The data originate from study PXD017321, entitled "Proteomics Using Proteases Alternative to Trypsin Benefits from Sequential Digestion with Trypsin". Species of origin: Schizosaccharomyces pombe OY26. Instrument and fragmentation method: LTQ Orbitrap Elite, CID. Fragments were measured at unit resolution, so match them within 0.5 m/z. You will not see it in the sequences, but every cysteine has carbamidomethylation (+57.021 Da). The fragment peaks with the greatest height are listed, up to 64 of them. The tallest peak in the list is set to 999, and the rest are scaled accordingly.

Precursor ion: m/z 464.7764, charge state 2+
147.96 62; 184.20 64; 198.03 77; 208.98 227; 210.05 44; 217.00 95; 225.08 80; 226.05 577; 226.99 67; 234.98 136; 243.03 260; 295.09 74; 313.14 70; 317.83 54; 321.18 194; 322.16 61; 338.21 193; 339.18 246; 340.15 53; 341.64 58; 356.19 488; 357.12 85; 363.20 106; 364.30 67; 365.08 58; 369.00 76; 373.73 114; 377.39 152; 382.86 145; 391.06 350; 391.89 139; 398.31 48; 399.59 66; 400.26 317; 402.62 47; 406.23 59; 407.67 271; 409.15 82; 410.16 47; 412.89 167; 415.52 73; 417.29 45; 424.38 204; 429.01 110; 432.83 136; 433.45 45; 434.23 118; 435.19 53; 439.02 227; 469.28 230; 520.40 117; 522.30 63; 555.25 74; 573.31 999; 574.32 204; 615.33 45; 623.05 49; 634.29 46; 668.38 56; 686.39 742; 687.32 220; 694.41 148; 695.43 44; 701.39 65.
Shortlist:
1. NKILPKSE [99%]
Modifications: none; Formula: C41H73N11O13; Calculated mass: 927.5389 Da; Share of listed intensity explained: 51%; Bonds covered: 6 of 7; Source protein: Cytochrome b-c1 complex subunit 7 (qcr7, O74533); Residues: 80-87
Matched peaks:
147.96  y1
234.98  y2
363.20  y3
573.31  y5
686.39  y6
243.03  b2
356.19  b3
469.28  b4
694.41  b6
555.25  y5-18
668.38  y6-18
225.08  b2-18
226.05  b2-17
338.21  b3-18
339.18  b3-17
357.12  b3 M+1
574.32  y5 M+1
687.32  y6 M+1
695.43  b6 M+1